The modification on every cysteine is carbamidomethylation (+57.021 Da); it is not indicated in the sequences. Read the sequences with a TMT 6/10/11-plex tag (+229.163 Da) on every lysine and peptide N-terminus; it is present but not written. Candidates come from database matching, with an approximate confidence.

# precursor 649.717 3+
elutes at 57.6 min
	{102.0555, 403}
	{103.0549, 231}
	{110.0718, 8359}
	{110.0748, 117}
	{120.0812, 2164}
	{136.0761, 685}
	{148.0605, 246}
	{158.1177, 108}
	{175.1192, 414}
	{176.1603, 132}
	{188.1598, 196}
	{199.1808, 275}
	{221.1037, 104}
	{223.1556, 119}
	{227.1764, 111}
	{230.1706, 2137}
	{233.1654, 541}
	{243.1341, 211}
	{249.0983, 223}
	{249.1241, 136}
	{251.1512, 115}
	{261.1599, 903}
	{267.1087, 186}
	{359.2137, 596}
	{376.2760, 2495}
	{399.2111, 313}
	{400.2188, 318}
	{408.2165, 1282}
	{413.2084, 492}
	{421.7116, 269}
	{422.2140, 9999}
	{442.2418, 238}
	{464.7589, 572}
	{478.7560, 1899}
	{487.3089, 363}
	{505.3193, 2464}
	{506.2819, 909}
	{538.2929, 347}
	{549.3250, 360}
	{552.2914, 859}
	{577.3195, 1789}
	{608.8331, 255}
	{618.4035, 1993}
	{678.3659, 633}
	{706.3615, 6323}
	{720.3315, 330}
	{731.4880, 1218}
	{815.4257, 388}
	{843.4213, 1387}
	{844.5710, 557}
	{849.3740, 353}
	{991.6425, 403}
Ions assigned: immonium E at 102.0555 | immonium H at 110.0718 | immonium F at 120.0812 | internal-LL-CO at 199.1808 | internal-HI-CO at 223.1556 | internal-LL at 227.1764 | cleaved tag at 230.1706 | internal-IF-CO at 233.1654 | internal-IE at 243.1341 | internal-EH-H2O at 249.0983 | internal-HI at 251.1512 | internal-IF at 261.1599 | internal-EH at 267.1087 | b1 at 359.2137 | y1 at 376.2760 | b5-H2O^2 at 413.2084 | b5^2 at 422.2140 | b6^2 at 478.7560 | y2-H2O at 487.3089 | y2 at 505.3193 | b2 at 506.2819 | a3 at 549.3250 | b7^2 at 552.2914 | b3 at 577.3195 | b8^2 at 608.8331 | y3 at 618.4035 | a4 at 678.3659 | b4 at 706.3615 | y4 at 731.4880 | a5 at 815.4257 | b5 at 843.4213 | y5 at 844.5710 | y6 at 991.6425
Top hit: EFAEHIFLLIEK, almost certain, 99%
Formula: C88[13C]8H149N17[15N]2O23
Intensity explained: 89%
Cleavages seen: 11 of 11
Protein: N-acylneuraminate cytidylyltransferase (Cmas, Q99KK2)
Protein positions: 414-425
Taxon: Mus musculus

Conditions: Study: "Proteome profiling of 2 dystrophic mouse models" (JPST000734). Organism of origin: Mus musculus. Sample details: strain: C57BL/6 background; material: tibialis anterior muscle; health: mixed: healthy and Duchenne muscular dystrophy models; time: 16 weeks of age; multiplexed genotypes: wild type, mdx, mdx52 (3 mice each); fraction: IEF fraction 65. Peptides were produced with trypsin as the protease. Spectra from Q Exactive, fragmentation method HCD.